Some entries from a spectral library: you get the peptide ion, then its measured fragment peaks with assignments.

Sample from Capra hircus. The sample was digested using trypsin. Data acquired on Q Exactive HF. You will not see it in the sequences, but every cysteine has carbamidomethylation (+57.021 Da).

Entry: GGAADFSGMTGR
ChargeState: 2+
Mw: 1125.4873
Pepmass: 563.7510
mz: [84.081, 86.097, 110.072, 120.081, 129.102, 136.076, 141.066, 147.113, 175.119, 185.165, 186.087, 198.087, 213.160, 229.129, 235.107, 243.134, 244.165, 257.124, 272.171, 297.156, 301.114, 315.130, 326.146, 333.188, 343.208, 354.140, 372.151, 430.229, 521.250, 558.288, 608.282, 728.366, 742.406, 755.349, 799.430, 815.399, 870.376, 912.506, 914.468, 941.412]
rel: [26.1, 100.0, 21.0, 21.4, 36.8, 28.6, 12.5, 16.8, 19.4, 20.9, 29.6, 9.6, 12.1, 7.8, 3.6, 5.2, 6.8, 4.5, 5.6, 1.3, 2.5, 2.3, 3.2, 2.5, 6.2, 1.3, 2.4, 1.4, 9.8, 2.2, 22.0, 3.0, 2.3, 16.0, 8.8, 7.9, 13.0, 1.3, 9.8, 4.4]
ann: [null, null, null, "F immonium", null, null, null, null, "y1", null, "b3", null, null, "a4", null, null, null, "b4", null, null, null, "GAAD internal", null, "y3", null, "b5-H2O", "b5", null, "y5", null, "y6", null, null, "y7", null, null, "y8", null, null, "y9"]
Confidence: high, 99%

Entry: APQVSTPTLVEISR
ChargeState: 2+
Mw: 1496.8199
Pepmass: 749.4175
mz: [115.087, 120.081, 129.102, 136.076, 141.102, 147.113, 169.097, 175.119, 183.112, 200.139, 219.149, 226.118, 229.119, 247.144, 262.139, 279.144, 297.155, 325.187, 335.149, 368.229, 375.235, 394.208, 396.223, 457.768, 483.255, 504.277, 566.293, 570.727, 603.344, 656.364, 705.385, 713.898, 726.288, 914.530, 1015.577, 1066.587, 1102.609, 1201.678, 1312.708, 1329.733]
rel: [10.6, 60.0, 42.2, 37.0, 25.9, 34.0, 26.0, 24.5, 10.1, 19.1, 16.9, 64.1, 6.6, 7.0, 28.9, 10.1, 38.4, 22.1, 9.2, 19.3, 9.0, 7.1, 27.6, 5.5, 8.2, 8.6, 7.1, 3.2, 6.1, 6.5, 6.8, 16.2, 6.8, 80.3, 27.4, 7.2, 100.0, 48.0, 6.3, 15.8]
ann: [null, null, null, null, "a2", null, "b2", "y1", null, null, null, "PQ internal", "VE internal", null, null, "b3-H2O", "b3", "PQV internal", null, "a4", "y3", null, "b4", "y8²⁺", "b5", "y4", "b6-H2O", null, "y5", "y12-H2O²⁺", "y13-NH3²⁺", "y13²⁺", null, "y8", "y9", null, "y10", "y11", "y12-NH3", "y12"]
Confidence: high, 99%

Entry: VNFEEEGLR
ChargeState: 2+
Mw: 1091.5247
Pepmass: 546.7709
mz: [84.081, 86.097, 102.055, 110.071, 120.081, 129.102, 136.076, 147.113, 159.076, 169.097, 175.119, 186.124, 197.092, 214.118, 227.102, 230.113, 234.123, 249.123, 260.196, 277.117, 316.165, 345.224, 361.186, 442.253, 442.755, 445.207, 474.264, 489.256, 524.284, 573.321, 585.299, 603.309, 652.343, 714.339, 732.351, 751.411, 879.420, 962.455, 976.438, 993.464]
rel: [20.3, 100.0, 11.4, 9.0, 39.4, 30.3, 29.2, 18.7, 7.7, 13.5, 16.7, 8.0, 13.0, 30.4, 11.9, 6.9, 8.6, 5.6, 3.7, 4.1, 4.9, 12.9, 2.7, 2.6, 3.0, 4.6, 7.8, 10.1, 4.2, 4.6, 2.6, 22.9, 4.4, 2.5, 16.6, 5.4, 28.1, 4.0, 3.0, 7.0]
ann: [null, "L/I immonium", "E immonium", null, "F immonium", null, null, null, null, null, "y1", "a2", "b2-NH3", "b2", null, null, null, "FE-CO internal", null, "FE internal", null, "y3", "b3", null, null, null, "y4", null, null, null, "y5-H2O", "y5", null, "y6-H2O", "y6", null, "y7", null, "y8-NH3", "y8"]
Confidence: high, 99%